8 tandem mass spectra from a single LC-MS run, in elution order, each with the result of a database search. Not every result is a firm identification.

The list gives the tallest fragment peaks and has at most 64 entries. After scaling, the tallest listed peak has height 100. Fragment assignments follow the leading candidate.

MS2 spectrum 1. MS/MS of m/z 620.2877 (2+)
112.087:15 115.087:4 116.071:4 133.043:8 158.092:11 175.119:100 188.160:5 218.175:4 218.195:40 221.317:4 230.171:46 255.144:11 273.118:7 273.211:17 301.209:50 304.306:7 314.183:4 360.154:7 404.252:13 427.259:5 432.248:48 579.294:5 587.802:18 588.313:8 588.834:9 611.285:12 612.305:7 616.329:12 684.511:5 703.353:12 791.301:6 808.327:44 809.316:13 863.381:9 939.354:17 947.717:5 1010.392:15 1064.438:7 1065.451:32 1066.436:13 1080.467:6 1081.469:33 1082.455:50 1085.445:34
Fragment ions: 175.119 y1, 808.327 y7, 939.354 y8, 301.209 b1, 432.248 b2, 616.329 b4, 703.353 b5, 863.381 b6, 1065.451 b8, 158.092 y1-NH3, 273.118 y2-NH3, 360.154 y3-NH3, 791.301 y7-NH3, 273.211 a1, 404.252 a2, 611.285 p-H2O²⁺, 112.087 imm R-NH3, 133.043 imm C(cam), 230.171 whole tag
Possible peptides:
1) (tmt)-AMPSSC(cam)SDR, probability 90%
Share of listed intensity explained: 60%; Bonds covered: 6 of 8; Observed mass: 1238.561 Da

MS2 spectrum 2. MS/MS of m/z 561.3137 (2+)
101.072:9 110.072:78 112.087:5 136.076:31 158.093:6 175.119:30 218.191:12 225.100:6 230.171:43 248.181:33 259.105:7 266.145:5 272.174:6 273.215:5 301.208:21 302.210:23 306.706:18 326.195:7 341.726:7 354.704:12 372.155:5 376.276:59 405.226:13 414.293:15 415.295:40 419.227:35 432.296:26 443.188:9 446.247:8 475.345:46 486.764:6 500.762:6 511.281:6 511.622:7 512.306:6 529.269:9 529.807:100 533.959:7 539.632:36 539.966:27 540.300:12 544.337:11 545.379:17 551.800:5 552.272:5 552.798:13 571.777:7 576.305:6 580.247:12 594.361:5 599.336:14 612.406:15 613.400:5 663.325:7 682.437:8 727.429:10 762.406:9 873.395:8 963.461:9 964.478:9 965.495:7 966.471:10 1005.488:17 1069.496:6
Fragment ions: none
Possible peptides: unidentified
Observed mass: 1120.613 Da

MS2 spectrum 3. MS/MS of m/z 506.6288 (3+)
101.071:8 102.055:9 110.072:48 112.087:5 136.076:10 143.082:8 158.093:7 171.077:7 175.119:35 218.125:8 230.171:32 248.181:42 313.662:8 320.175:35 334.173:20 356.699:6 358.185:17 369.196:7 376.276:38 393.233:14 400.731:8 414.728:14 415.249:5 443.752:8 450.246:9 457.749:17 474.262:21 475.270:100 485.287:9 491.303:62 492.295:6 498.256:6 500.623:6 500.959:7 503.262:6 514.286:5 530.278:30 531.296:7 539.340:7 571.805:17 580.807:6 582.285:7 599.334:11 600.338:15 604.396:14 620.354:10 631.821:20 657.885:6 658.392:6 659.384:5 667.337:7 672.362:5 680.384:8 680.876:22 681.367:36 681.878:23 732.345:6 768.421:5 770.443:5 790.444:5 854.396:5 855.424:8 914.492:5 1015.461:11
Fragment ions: 376.276 y1, 491.303 y2, 790.444 y5, 914.492 b7, 457.749 b7²⁺, 514.286 b8²⁺, 571.805 b9²⁺, 768.421 b6-NH3, 500.623 p-H2O³⁺, 102.055 imm E, 112.087 imm R-NH3, 230.171 whole tag, 500.959 p-H2O³⁺ 13C
Possible peptides:
1) (tmt)-RPSSAGELDK(tmt), probability 75%
Observed mass: 1516.865 Da

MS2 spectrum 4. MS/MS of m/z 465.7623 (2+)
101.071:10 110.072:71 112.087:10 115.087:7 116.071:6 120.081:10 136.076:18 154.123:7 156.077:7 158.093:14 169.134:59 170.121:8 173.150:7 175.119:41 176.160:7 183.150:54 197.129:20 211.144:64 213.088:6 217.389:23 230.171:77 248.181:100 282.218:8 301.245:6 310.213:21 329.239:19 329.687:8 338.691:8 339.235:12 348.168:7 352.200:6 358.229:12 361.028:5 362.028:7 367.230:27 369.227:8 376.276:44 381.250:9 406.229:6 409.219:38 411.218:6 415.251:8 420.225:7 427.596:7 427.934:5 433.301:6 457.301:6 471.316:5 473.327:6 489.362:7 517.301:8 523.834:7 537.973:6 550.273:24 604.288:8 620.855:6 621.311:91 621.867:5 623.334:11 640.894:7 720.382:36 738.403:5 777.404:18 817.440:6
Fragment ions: none
Possible peptides: unidentified
Observed mass: 929.510 Da

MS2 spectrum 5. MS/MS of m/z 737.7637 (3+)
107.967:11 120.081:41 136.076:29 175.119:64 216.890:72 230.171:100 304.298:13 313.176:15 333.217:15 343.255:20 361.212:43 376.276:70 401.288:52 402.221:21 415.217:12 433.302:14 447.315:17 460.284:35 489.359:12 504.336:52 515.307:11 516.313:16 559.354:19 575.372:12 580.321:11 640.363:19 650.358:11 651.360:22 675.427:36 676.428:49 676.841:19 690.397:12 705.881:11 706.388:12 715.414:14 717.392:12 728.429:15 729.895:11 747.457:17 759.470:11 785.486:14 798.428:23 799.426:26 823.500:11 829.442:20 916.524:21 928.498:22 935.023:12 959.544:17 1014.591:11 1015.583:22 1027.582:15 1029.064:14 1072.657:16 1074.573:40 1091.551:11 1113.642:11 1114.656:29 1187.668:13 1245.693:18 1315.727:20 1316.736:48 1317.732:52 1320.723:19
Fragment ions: none
Possible peptides: not identified
Observed mass: 2210.269 Da
Some peaks fit a peptide that may have been co-isolated: (tmt)-MVVSIAEDLLR [z=2] - 175.119 y1, 401.288 y3, 516.313 y4, 959.544 b7, 1015.583 y9, 1074.573 b8

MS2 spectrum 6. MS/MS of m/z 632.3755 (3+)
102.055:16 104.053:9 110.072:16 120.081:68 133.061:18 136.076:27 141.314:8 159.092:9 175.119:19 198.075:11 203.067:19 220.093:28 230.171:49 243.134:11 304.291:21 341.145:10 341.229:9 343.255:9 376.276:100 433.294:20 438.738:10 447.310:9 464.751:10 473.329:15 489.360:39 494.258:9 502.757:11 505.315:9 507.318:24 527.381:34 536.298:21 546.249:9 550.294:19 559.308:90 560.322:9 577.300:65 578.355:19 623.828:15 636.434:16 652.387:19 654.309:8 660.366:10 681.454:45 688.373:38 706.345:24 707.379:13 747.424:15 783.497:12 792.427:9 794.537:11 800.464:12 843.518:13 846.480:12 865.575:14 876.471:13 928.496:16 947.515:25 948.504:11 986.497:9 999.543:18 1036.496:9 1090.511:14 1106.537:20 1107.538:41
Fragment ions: 376.276 y1, 489.360 y2, 636.434 y3, 783.497 y4, 343.255 b1, 928.496 b6, 999.543 b7, 120.081 imm F, 230.171 whole tag
Possible peptides:
1) (tmt)-LNIDQDALFFLK(tmt), probability 90%
Share of listed intensity explained: 24%; Bonds covered: 7 of 11; Observed mass: 1894.105 Da

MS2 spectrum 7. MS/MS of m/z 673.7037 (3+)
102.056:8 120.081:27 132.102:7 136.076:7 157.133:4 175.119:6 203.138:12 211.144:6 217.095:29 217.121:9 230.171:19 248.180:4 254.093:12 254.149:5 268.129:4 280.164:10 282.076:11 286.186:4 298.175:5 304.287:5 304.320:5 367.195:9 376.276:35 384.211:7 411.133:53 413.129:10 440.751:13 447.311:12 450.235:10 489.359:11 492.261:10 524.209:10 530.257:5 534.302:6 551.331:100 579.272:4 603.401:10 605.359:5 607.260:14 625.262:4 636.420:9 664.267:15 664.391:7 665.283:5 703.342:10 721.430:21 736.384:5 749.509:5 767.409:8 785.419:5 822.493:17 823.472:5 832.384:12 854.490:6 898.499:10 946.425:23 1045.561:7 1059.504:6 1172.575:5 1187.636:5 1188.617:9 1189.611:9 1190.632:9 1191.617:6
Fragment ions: none
Possible peptides: unidentified
Observed mass: 2018.089 Da

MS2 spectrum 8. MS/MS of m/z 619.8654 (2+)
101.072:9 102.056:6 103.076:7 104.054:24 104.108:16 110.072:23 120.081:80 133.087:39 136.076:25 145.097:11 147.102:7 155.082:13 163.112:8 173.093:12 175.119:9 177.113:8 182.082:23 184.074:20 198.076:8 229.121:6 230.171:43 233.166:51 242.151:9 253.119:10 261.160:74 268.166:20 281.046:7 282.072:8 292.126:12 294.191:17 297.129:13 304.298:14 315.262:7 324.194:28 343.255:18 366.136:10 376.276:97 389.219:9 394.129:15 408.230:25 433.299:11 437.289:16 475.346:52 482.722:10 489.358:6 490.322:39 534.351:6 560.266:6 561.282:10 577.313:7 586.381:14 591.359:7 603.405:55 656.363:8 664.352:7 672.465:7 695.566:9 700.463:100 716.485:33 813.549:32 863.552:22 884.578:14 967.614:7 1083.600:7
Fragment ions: none
Possible peptides: unknown
Observed mass: 1237.716 Da

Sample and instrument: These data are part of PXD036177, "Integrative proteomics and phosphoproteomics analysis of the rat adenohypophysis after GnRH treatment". Taxonomy: Rattus norvegicus. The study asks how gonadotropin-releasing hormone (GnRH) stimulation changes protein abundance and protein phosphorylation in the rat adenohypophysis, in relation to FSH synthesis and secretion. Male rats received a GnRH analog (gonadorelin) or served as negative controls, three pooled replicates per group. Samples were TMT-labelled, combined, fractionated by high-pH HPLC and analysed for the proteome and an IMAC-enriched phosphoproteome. Experimental condition: material: adenohypophysis; multiplexed conditions: negative control and GnRH (gonadorelin) treated. Protein digestion was performed with trypsin. The fragmentation method was HCD, and the measurements were made on Q Exactive HF.